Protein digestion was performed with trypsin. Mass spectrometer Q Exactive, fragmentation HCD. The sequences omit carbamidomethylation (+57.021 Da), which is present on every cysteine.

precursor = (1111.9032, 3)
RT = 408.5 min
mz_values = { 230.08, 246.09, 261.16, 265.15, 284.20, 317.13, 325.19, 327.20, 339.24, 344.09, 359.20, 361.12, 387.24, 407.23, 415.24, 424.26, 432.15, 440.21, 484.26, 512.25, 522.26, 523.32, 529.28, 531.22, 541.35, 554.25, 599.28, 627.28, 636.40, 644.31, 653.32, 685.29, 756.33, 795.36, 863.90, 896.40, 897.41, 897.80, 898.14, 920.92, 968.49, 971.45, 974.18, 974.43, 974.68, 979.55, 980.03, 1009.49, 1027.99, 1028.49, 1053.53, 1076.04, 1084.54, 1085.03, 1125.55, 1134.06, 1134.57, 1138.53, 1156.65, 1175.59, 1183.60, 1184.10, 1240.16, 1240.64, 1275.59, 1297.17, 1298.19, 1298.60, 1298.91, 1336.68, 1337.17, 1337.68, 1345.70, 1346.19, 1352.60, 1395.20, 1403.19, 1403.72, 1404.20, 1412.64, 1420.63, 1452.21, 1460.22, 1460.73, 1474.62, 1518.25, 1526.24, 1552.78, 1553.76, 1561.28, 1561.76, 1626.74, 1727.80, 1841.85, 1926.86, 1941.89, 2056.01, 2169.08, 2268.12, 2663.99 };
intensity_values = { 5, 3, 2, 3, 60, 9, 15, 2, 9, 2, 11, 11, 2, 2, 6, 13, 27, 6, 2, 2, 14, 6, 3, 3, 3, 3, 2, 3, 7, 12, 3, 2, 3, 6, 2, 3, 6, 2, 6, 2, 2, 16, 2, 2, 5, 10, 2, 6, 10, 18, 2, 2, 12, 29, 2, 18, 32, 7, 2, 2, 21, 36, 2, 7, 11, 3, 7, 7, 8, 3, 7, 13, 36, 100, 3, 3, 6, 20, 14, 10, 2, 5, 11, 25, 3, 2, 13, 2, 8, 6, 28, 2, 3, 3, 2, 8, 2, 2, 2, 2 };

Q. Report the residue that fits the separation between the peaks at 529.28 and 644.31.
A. They sit 115.03 apart, and that matches aspartate (D) (residue mass 115.03).

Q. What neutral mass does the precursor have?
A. 3332.688 Da, calculated as (m/z − 1.00728) × 3.

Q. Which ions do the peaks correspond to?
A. y3 at 359.20, y4 at 522.26, y7 at 795.36, y8 at 896.40, y9 at 1009.49, y10 at 1138.53, y11 at 1275.59, y12 at 1412.64, y15(2+) at 863.90, y16(2+) at 920.92, y17 at 1941.89, y17(2+) at 971.45, y18(2+) at 1027.99, y19(2+) at 1084.54, y20(2+) at 1134.06, y21(2+) at 1183.60, y22(2+) at 1240.16, y23(2+) at 1297.17, y24(2+) at 1345.70, y25(2+) at 1403.19, y26(2+) at 1460.22, y28(2+) at 1561.28, b3 at 284.20, b4 at 415.24, b5 at 529.28, b6 at 644.31, b9 at 968.49, y19-NH3(2+) at 1076.04, y20-NH3(2+) at 1125.55, y24-H2O(2+) at 1336.68, y24-NH3(2+) at 1337.17, y28-NH3(2+) at 1552.78, b5-NH3 at 512.25, b6-NH3 at 627.28, a4 at 387.24, internal AMN at 317.13, internal PNI at 325.19, internal NIV at 327.20, internal MND at 361.12, internal PNIV at 424.26, internal AMND at 432.15, internal DPNI at 440.21, internal PNIVV at 523.32, internal PNIVVL at 636.40, y18(2+) iso1 at 1028.49, y19(2+) iso1 at 1085.03, y20(2+) iso1 at 1134.57, y21(2+) iso1 at 1184.10, y24-NH3(2+) iso1 at 1337.68, y26(2+) iso1 at 1460.73

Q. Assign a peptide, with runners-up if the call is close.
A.
1. LVAMNDPNIVVLITNTNVHHELTGSEYPSR, 0.99